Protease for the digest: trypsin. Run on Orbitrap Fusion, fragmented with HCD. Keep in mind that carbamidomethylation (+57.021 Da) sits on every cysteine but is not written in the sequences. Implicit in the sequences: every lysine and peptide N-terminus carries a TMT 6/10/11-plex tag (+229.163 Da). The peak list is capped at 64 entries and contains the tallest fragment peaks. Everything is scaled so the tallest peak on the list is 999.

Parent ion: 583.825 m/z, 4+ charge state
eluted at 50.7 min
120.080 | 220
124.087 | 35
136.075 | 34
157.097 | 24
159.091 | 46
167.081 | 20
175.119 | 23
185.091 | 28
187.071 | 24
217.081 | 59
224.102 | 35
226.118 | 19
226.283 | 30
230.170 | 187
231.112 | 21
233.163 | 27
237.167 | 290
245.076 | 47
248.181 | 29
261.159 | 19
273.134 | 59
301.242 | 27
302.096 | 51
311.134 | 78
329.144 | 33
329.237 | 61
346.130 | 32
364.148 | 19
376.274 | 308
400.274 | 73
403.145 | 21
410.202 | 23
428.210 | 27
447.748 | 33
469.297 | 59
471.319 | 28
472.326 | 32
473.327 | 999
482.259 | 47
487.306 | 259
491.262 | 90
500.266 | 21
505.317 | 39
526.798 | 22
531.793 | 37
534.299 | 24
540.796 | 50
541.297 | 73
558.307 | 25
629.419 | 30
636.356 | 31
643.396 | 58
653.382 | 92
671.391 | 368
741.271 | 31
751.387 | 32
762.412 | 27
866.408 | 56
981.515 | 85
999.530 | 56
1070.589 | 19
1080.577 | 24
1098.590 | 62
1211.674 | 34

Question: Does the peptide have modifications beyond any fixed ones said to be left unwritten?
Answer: No, nothing to report.

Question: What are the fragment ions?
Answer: 376.27 y1 | 473.33 y2 | 237.17 y2++ | 629.42 y4 | 329.24 b1 | 400.27 b2 | 487.31 b3 | 671.39 b5 | 999.53 b9 | 1098.59 b10 | 1211.67 b11 | 469.30 b3-H2O | 653.38 b5-H2O | 981.52 b9-H2O | 1080.58 b10-H2O | 301.24 a1 | 643.40 a5 | 157.10 int(GV) | 167.08 int(SP-H2O) | 185.09 int(SP) | 187.07 int(EG) | 217.08 int(TD) | 233.16 int(LF-CO) | 245.08 int(DE) | 261.16 int(LF) | 302.10 int(DEG) | 329.14 int(SPSG) | 364.15 int(FTD) | 403.15 int(TDEG) | 428.21 int(PSGSV) | 541.30 int(PSGSVL) | 120.08 imm. F | 230.17 intact tag

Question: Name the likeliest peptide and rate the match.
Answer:
1. VASPSPSGSVLFTDEGVPK [firm]

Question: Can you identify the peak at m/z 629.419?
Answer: The identity of the m/z 629.419 peak is y4: the last 4 residues (GVPK), charge 1+.

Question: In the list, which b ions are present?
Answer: b1, b2, b3, b5, b9, b10 and b11.

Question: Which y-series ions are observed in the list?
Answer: y1, y2 and y4.